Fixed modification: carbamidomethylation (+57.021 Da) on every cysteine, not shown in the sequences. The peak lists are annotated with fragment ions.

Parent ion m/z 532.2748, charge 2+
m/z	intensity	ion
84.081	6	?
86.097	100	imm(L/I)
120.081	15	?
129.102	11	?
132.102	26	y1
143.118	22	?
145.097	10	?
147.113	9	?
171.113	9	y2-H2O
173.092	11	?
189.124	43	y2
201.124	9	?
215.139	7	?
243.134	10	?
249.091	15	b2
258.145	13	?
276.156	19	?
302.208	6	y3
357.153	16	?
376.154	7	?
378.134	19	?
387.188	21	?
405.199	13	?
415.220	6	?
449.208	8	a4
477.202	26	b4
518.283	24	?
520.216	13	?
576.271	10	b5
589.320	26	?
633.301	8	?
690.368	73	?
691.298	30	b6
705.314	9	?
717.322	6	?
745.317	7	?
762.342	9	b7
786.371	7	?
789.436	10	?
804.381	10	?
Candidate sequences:
1. [Glu->pyro-Glu]-EHIDVDALGL (0.99)
Modifications: cyclisation to pyroglutamate on the N-terminus
Chemical formula: C47H74N12O16
Calculated monoisotopic mass: 1062.5346 Da
Precursor error: +0.4 ppm
Matched intensity: 40%
Stretches of unproven order: E1-H2, I3-D4

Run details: Taxonomy: Borreliella burgdorferi. Sample details: run type: fraction series; strain: B31-5A4; extract: total proteome, high pH reversed-phase fractionation; fraction: fraction 12.